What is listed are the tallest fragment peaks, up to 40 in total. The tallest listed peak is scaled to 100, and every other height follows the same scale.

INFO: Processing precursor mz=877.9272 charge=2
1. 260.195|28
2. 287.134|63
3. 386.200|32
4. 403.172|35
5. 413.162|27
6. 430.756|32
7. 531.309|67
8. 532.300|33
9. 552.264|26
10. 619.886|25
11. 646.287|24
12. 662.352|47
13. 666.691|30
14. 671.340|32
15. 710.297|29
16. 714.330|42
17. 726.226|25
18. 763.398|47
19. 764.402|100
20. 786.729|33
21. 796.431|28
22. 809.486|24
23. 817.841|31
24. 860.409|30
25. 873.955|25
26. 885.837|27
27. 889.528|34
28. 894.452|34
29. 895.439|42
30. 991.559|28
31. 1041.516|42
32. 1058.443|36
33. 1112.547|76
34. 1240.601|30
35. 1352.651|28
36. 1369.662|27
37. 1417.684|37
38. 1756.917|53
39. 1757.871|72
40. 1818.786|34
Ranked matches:
1. ATNVEQAFMTMAAEIK (secure, 99%)
Modified residues: none | Calculated mass: 1753.8379 Da | Share of listed intensity explained: 35% | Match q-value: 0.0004 | From protein: Ras-related protein Rab-1B (Rab1b, Q9D1G1) | Location: 155-170 | Order not fixed by the main ion series: A1-N3, A12-E14, I15-K16
Peak assignments: 260.195 [y2+]; 287.134 [b3+]; 386.200 [b4+]; 531.309 [y5+]; 662.352 [y6+]; 714.330 [b7+]; 763.398 [y7+]; 894.452 [y8+]; 1041.516 [y9+]; 1112.547 [y10+]; 1240.601 [y11+]; 1369.662 [y12+]

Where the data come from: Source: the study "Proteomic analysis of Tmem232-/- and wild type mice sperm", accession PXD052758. Taxonomy: Mus musculus. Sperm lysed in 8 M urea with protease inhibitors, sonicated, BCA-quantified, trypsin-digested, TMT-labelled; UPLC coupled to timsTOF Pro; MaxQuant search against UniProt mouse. Experimental condition: material: sperm from caudal epididymis; time: 8 weeks old; multiplexed genotypes: Tmem232 knockout and wild type. The protein sample was treated with trypsin for digestion. The experiment used timsTOF Pro as its mass spectrometer. The peak lists were processed by MaxQuant, which moves fragments of known charge to their 1+ m/z.